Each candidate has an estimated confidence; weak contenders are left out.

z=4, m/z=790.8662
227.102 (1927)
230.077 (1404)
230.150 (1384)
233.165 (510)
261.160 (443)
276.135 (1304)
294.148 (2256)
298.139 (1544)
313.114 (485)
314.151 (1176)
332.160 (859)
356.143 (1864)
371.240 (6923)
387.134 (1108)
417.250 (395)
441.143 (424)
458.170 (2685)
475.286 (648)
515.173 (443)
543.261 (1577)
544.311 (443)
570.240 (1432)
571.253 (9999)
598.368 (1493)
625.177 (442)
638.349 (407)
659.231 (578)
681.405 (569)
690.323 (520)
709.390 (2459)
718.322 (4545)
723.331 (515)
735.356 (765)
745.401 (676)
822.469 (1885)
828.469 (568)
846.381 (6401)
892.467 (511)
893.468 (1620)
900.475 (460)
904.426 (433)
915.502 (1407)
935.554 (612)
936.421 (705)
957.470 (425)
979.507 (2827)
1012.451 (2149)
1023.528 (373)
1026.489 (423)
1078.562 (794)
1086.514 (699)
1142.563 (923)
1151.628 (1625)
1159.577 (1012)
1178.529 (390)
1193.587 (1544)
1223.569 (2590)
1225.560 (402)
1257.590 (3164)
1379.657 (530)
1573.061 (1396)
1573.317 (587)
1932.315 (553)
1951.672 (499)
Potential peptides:
  C[+57.0215]PEALFQPSFLGM[+15.9949]ESAGVHETTFNSIM[+15.9949]K | 90%
Modified residues: carbamidomethylation on C1, oxidation on M13 and oxidation on M27 | Formula: C138H210N34O45S3 | Calculated mass: 3159.4351 Da | Matched intensity: 49% | Bond coverage: 10 of 27 | Protein's organism: Schistosoma mansoni | Neutral mass: 3159.436 Da | Stretches of unproven order: C1-E3, P8-A16, G17-V18, T21-I26, M27-K28
Ion assignments: 230.150 = y2-CH4SO, 276.135 = y2-H2O, 294.148 = y2, 298.139 = int. PEA, 314.151 = int. PSF-H2O, 332.160 = int. PSF, 387.134 = b3, 458.170 = b4, 543.261 = a5, 544.311 = y5-CH4SO, 571.253 = b5, 690.323 = a6, 718.322 = b6, 846.381 = b7, 893.468 = y8-CH4SO, 957.470 = y8, 1012.451 = b9-H2O, 1086.514 = y9, 1159.577 = y10-CH4SO, 1223.569 = y10, 1379.657 = y12
Further peaks fit a co-eluting peptide: ENSVDTLLAYSQLK [z=2] - 475.286 = y4, 638.349 = y5, 709.390 = y6, 822.469 = y7, 935.554 = y8, 1151.628 = y10

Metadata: Sampled organism(s): Schistosoma mansoni. Sample details: material: esophageal fragment; time: adult, 45 days after mouse infection. The sample was digested using trypsin.